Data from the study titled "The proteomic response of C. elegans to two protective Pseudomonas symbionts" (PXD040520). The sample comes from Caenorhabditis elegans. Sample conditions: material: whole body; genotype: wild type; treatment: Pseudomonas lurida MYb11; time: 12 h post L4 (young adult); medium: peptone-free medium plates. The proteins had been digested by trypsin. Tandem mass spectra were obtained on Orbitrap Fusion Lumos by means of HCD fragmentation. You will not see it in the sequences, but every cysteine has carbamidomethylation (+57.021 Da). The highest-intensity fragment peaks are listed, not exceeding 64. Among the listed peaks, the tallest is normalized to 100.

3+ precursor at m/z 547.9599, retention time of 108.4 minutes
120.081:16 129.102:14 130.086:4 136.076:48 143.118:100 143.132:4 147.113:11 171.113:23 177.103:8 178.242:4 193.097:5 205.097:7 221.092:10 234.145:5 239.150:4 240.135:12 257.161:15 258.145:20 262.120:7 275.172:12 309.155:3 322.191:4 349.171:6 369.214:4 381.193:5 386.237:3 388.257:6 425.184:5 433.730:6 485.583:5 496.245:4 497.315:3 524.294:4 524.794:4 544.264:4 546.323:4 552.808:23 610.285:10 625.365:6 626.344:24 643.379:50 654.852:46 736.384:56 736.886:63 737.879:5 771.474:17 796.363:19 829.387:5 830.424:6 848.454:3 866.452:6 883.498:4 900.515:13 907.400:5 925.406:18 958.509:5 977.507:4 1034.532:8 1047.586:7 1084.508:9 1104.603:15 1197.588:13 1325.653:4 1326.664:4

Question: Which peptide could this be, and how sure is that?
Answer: GIYGFGFEKPSAIQK (prob. 99%)

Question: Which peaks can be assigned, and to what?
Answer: 120.081 = immonium F, 129.102 = y1-18, 130.086 = y1-17, 136.076 = immonium Y, 143.118 = a2, 147.113 = y1, 171.113 = b2, 177.103 = GF-28 internal, 193.097 = YG-28 internal, 205.097 = GF internal, 221.092 = YG internal, 257.161 = y2-18, 258.145 = y2-17, 262.120 = GFG internal, 275.172 = y2, 322.191 = y6^2+, 369.214 = PSAI internal, 386.237 = y7^2+, 388.257 = y3, 425.184 = YGFG internal, 524.294 = y9^2+, 524.794 = y9^2+ M+1, 546.323 = y5, 552.808 = y10^2+, 625.365 = y6-18, 626.344 = y11^2+, 643.379 = y6, 654.852 = y12^2+, 736.384 = y13^2+, 736.886 = y13^2+ M+1, 771.474 = y7, 883.498 = y8-17, 900.515 = y8, 1047.586 = y9, 1104.603 = y10

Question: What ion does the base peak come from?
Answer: It is a2 at m/z 143.118: the first 2 residues (GI), charge 1+, minus CO.

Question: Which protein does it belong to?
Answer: Eukaryotic initiation factor 4A (inf-1, P27639), residues 43 to 57 (shared; other genes: 1).

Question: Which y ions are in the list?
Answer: y1, y2, y3, y5, y6, y7, y8, y9, y10, y11, y12 and y13.

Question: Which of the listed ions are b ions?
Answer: b2.